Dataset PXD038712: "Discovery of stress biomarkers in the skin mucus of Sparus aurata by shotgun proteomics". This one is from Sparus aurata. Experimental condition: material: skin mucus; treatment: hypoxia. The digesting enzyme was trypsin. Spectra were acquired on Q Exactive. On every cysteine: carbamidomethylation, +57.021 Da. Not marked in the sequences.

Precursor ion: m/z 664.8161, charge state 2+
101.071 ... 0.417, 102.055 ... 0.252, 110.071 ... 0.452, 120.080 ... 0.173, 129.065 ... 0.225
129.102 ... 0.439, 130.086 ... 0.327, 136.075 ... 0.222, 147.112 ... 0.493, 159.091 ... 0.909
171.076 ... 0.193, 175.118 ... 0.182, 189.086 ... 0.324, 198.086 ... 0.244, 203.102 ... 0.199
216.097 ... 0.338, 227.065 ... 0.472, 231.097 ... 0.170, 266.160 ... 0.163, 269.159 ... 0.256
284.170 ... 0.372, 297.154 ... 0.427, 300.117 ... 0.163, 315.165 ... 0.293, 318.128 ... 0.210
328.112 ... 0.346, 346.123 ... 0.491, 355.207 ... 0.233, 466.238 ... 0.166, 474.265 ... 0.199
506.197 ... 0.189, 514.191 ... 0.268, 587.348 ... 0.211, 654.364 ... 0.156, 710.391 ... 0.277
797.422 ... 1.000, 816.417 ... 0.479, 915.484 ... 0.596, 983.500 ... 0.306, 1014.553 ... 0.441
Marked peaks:
* 147.11 = y1 +K
* 284.17 = y2 +H
* 355.21 = y3 +A
* 710.39 = y6 +NIQ
* 797.42 = y7 +S
* 983.50 = y8 +W
* 346.12 = b3 +[Acetyl]-SDT
* 129.10 = y1-18
* 130.09 = y1-17
* 266.16 = y2-18
* 466.24 = y4-17
* 227.07 = b2-18
* 328.11 = b3-18
* 514.19 = b4-18
* 102.06 = a1
* 318.13 = a3
* 297.15 = int SNI-18
* 315.17 = int SNI
* 101.07 = imm. Q
* 110.07 = imm. H
* 159.09 = imm. W
Proposed peptide: [Acetyl]-SDTWSNIQAHK
ID confidence: secure
Runners-up: none
PTMs: acetylation on the N-terminus
Chemical formula: C57H85N17O20
Calculated monoisotopic mass: 1327.6157 Da
Cleavages seen: 6 of 10
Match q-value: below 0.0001
Protein's organism: Sparus aurata
Precursor neutral mass: 1327.618 Da
Residues the ladder does not order: S1-T3, N6-Q8